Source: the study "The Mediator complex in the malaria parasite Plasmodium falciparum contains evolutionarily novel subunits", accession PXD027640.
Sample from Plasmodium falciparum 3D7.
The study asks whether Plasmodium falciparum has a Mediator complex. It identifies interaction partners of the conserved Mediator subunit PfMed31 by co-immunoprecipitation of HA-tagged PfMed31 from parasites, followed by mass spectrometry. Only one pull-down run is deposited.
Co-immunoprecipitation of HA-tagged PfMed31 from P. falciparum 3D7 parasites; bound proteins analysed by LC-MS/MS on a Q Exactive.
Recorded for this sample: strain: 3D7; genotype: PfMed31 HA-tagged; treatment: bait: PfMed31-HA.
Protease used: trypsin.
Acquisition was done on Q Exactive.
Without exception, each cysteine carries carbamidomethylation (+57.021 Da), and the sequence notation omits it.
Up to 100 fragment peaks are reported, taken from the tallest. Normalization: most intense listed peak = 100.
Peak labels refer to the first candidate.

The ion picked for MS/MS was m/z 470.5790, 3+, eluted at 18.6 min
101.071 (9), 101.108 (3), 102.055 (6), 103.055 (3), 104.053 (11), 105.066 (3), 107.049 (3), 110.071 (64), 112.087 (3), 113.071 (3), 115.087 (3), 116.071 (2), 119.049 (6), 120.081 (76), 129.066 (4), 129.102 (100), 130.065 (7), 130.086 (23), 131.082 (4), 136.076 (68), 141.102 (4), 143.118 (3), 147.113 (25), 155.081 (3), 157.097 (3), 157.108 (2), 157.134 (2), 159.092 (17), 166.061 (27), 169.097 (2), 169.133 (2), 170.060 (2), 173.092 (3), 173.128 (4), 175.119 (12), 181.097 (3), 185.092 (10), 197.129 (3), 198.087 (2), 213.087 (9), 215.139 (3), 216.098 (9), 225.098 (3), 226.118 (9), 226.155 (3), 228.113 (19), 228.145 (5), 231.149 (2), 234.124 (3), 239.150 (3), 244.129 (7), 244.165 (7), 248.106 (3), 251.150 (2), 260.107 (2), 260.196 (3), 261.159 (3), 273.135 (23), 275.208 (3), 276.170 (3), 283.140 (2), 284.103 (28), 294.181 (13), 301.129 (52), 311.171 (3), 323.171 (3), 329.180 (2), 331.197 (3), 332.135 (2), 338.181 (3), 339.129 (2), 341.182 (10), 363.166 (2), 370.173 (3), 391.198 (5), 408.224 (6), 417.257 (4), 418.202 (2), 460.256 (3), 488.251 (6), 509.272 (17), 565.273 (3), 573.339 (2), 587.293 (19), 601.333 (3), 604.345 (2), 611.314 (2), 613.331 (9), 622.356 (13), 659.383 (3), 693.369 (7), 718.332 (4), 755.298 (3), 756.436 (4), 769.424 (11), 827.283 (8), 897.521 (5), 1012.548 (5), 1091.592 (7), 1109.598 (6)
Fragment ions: 147.11 y1 | 294.18 y2 | 408.22 y3 | 509.27 y4 | 622.36 y5 | 769.42 y6 | 897.52 y7 | 1012.55 y8 | 1109.60 y9 | 301.13 b2 | 129.10 y1-H2O | 130.09 y1-NH3 | 276.17 y2-H2O | 391.20 y3-NH3 | 604.35 y5-H2O | 1091.59 y9-H2O | 248.11 b4-H2O 2+ | 273.14 a2 | 185.09 internal PD-CO | 197.13 internal LT-H2O | 198.09 internal TN-H2O | 213.09 internal PD | 215.14 internal LT | 216.10 internal TN | 244.13 internal DK | 261.16 internal FL | 311.17 internal LTN-H2O | 329.18 internal LTN | 341.18 internal PDK | 363.17 internal TNF | 488.25 internal PDKF | 601.33 internal PDKFL | 101.11 imm(K) | 110.07 imm(H) | 120.08 imm(F) | 136.08 imm(Y)
Assignment: YHPDKFLTNFK, very high
PTMs: none | Calculated monoisotopic mass: 1408.7139 Da | Mass error: +0.9 ppm | Explained intensity: 64% | Bond coverage: 9 of 10 | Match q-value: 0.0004 | Neutral mass: 1408.715 Da